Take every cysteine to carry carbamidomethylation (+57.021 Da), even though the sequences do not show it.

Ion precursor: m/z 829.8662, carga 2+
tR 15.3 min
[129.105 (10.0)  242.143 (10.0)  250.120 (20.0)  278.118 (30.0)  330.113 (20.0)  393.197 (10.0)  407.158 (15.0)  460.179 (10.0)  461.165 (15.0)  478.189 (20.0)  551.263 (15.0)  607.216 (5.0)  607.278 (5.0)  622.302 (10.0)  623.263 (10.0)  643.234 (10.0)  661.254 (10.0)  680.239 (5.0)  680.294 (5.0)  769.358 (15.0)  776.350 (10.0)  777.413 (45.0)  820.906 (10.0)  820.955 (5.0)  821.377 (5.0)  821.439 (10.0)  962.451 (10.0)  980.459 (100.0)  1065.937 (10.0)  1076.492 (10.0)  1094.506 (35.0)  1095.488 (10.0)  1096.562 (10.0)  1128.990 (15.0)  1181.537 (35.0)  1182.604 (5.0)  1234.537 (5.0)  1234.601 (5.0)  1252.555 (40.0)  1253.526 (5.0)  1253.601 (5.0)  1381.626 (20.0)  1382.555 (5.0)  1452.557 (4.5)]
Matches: {"NYEASNPNFASASMR": "almost certain, 99%"}
Modified residues: none | Elemental formula: C69H103N21O25S | Monoisotopic mass: 1657.7155 Da | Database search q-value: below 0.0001 | Measured neutral mass: 1657.718 Da | Residues the ladder does not order: N1-Y2, P7-N8, S11-A12, S13-R15
Interpreted peaks:
980.459  y(9)
1252.555  y(12)
1094.506  y(10)
1181.537  y(11)
278.118  b(2)
250.120  a(2)
478.189  b(4)
1381.626  y(13)
407.158  b(3)
461.165  b(4)-17
551.263  y(5)
769.358  y(7)
393.197  y(3)
460.179  b(4)-18
622.302  y(6)
661.254  b(6)-18
962.451  y(9)-18
1076.492  y(10)-18

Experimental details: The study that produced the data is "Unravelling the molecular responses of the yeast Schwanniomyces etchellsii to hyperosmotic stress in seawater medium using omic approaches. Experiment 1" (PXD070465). Experimental condition: organism: Schwanniomyces etchellsii; strain: CECT 11406; material: yeast cells. Proteolytic enzyme: trypsin. Acquisition instrument: TripleTOF 6600+.